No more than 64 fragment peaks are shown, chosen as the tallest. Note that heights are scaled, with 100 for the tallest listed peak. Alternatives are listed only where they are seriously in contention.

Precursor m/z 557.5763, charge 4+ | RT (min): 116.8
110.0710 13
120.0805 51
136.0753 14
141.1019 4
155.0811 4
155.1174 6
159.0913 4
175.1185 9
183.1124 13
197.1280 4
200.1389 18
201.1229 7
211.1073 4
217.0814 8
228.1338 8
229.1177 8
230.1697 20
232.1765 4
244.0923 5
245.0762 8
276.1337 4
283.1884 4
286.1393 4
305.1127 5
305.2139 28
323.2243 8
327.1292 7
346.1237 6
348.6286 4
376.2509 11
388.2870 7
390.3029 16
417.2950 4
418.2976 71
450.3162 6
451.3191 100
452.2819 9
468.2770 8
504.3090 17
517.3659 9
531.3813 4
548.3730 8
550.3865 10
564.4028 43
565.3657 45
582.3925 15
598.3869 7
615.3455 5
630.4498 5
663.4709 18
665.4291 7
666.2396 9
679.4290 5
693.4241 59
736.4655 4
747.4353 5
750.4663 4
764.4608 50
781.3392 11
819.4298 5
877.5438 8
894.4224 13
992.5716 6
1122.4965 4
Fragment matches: imm. F 120.0805 | internal LN(deam)-CO 201.1229 | internal TD 217.0814 | internal LN(deam) 229.1177 | internal N(deam)GA 244.0923 | internal DE 245.0762 | internal FQ 276.1337 | internal LN(deam)G 286.1393 | tag ion 305.2139 | internal TDE 346.1237 | a1 390.3029 | b1 418.2976 | y1 451.3191 | y2 564.4028 | b2 565.3657 | y3 663.4709 | a3 665.4291 | b3 693.4241 | a4 736.4655 | b4-NH3 747.4353 | b4 764.4608 | b5 877.5438 | b6 992.5716
Best hit: (tmtpro)-IFQALN(deam)GATDEVVLK(tmtpro)
Estimated probability: 0.98
Also possible: n/a
Intensity explained: 63%; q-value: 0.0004; Organism: Mus musculus; Precursor neutral mass: 2226.276 Da; Order taken from the database: G7-V12

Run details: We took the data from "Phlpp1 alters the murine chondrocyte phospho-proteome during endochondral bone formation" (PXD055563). The sample originates from Mus musculus. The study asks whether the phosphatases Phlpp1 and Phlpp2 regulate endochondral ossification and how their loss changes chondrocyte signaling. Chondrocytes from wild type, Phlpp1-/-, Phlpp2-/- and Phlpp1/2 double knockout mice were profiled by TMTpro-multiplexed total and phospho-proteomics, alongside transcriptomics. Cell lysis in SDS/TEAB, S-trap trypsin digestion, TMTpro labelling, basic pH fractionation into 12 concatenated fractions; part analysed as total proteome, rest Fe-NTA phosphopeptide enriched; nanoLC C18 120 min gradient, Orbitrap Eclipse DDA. Peptides were generated by digestion with trypsin.